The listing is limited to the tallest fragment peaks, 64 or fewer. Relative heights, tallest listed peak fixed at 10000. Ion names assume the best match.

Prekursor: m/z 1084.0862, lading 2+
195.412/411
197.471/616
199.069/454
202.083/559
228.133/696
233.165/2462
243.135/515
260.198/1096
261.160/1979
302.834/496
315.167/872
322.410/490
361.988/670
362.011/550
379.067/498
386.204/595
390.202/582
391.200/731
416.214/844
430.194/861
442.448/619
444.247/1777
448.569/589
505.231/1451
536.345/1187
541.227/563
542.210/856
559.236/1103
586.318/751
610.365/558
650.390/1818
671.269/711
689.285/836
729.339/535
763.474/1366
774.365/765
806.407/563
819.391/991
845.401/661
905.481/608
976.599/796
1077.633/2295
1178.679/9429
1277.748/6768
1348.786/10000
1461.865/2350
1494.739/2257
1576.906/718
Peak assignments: y2+ +LK at 260.198, y4+ +YI at 536.345, y5+ +N at 650.390, y6+ +L at 763.474, y9+ +TNV at 1077.633, y10+ +T at 1178.679, y11+ +V at 1277.748, y12+ +A at 1348.786, y13+ +L at 1461.865, b2+ +FL at 261.160, b3+ +E at 390.202, b4+ +D at 505.231, b7+ +SNL at 819.391, b6-NH3+ at 689.285, a2+ at 233.165, internal SN at 202.083, internal NL at 228.133, internal LE at 243.135, internal SNL at 315.167, internal SNLA at 386.204, internal LNY at 391.200, internal VTTN at 416.214, internal DSNL at 430.194
Likeliest peptide: FLEDSNLAVTTNVLNYILK (very strong)
Calculated mass: 2166.1572 Da
Bond coverage: 12 of 18
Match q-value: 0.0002
Organism: Saccharomyces cerevisiae
Precursor neutral mass: 2166.158 Da
Residues whose order the peaks leave open: F1-L2, S5-N6, T11-V13, Y16-I17, L18-K19

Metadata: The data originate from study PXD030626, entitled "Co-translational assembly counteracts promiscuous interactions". The analysed material came from Saccharomyces cerevisiae. Recorded for this sample: material: affinity pull-down eluate. Enzymatic digestion was performed using trypsin. Mass spectrometer: Orbitrap Fusion Lumos. The software merged each recognised isotope cluster into one peak at charge 1.